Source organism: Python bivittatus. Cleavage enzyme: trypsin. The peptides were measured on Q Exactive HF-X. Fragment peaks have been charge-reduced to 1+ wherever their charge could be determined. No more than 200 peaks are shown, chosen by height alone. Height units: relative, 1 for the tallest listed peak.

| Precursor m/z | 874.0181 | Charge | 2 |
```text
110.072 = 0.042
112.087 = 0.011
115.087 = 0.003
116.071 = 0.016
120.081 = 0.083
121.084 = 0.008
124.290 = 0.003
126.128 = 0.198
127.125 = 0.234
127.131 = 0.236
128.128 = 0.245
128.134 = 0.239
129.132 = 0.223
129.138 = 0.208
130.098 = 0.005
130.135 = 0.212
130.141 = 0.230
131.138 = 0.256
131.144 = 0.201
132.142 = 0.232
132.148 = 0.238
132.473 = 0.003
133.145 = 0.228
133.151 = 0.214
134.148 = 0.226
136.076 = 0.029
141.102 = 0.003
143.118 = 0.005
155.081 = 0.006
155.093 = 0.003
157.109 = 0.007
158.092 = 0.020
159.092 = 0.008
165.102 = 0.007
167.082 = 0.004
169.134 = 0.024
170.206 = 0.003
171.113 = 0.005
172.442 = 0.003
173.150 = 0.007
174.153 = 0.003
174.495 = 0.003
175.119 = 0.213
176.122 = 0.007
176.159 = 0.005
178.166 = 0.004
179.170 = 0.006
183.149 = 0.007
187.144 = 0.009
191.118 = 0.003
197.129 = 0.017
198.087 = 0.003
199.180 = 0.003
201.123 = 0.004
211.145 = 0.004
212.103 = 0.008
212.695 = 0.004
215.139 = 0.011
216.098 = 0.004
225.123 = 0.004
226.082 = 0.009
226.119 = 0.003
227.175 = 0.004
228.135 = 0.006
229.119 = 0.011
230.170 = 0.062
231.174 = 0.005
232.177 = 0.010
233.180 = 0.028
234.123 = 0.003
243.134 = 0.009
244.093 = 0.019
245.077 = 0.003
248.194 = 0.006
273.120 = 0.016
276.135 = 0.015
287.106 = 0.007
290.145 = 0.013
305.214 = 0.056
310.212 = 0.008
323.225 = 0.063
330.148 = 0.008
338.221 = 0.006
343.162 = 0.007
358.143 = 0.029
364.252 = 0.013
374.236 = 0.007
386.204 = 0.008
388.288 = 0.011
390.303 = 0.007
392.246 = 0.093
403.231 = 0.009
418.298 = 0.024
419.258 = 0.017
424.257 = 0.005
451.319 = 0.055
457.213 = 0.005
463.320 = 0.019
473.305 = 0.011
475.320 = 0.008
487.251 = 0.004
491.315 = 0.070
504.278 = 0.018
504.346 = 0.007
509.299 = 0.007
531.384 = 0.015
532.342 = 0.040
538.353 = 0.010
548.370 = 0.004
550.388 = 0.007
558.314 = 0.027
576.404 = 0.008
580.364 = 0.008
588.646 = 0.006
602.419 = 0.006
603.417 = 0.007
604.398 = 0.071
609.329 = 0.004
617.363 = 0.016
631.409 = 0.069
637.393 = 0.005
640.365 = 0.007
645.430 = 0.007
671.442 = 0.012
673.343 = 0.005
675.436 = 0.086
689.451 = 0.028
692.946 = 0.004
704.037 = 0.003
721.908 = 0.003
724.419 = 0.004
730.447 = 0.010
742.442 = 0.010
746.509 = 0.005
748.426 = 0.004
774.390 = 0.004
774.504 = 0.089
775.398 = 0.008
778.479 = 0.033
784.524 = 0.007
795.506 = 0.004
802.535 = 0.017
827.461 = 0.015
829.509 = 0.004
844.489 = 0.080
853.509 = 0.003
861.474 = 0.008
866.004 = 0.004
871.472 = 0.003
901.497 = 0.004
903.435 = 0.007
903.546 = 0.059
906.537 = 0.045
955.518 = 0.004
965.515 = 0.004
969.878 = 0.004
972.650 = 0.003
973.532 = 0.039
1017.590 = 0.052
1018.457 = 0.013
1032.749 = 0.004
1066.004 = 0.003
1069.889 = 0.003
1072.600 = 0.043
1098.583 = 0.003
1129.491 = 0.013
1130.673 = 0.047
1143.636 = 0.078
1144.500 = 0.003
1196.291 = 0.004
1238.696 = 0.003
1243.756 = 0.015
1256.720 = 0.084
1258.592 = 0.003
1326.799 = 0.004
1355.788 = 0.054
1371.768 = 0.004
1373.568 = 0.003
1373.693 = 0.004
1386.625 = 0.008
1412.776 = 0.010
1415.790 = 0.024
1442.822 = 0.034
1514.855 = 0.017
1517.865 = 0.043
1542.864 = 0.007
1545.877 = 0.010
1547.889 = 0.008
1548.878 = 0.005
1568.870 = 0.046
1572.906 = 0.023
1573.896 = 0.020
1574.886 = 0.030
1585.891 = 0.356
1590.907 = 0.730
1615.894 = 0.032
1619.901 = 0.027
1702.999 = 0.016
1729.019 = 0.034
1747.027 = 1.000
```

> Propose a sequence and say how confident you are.
1) [TMTpro]-SVLAVENILTLDR (confidence 99%)

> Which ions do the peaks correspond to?
  112.09 Imm-R-17
  126.13 reporter ion
  127.13 reporter ion
  127.13 reporter ion
  128.13 reporter ion
  128.13 reporter ion
  129.13 reporter ion
  129.14 reporter ion
  130.14 reporter ion
  130.14 reporter ion
  131.14 reporter ion
  131.14 reporter ion
  132.14 reporter ion
  132.15 reporter ion
  133.15 reporter ion
  133.15 reporter ion
  134.15 reporter ion
  157.11 y_1-18
  158.09 y_1-17
  175.12 y_1
  176.12 y_1 isotope
  273.12 y_2-17
  290.15 y_2
  305.21 whole tag
  343.16 internal VEN
  364.25 a_1
  386.20 y_3-17
  392.25 b_1
  403.23 y_3
  463.32 a_2
  473.31 b_2-18
  487.25 y_4-17
  491.32 b_2
  504.28 y_4
  576.40 a_3
  604.40 b_3
  617.36 y_5
  675.44 b_4
  730.45 y_6
  746.51 a_5
  774.50 b_5
  827.46 y_7-17
  844.49 y_7
  903.55 b_6
  955.52 y_8-18
  973.53 y_8
  1017.59 b_7
  1072.60 y_9
  1130.67 b_8
  1143.64 y_10
  1243.76 b_9
  1256.72 y_11
  1326.80 b_10-18
  1355.79 y_12
  1572.91 b_12
  1747.03 precursor

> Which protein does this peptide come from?
Kinesin-like protein KIF13B isoform X1 (LOC103067936, A0A9F2WCH8), residues 1068 to 1080.

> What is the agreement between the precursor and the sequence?
The calculated value is m/z 874.0179, and the resulting error is +0.3 ppm.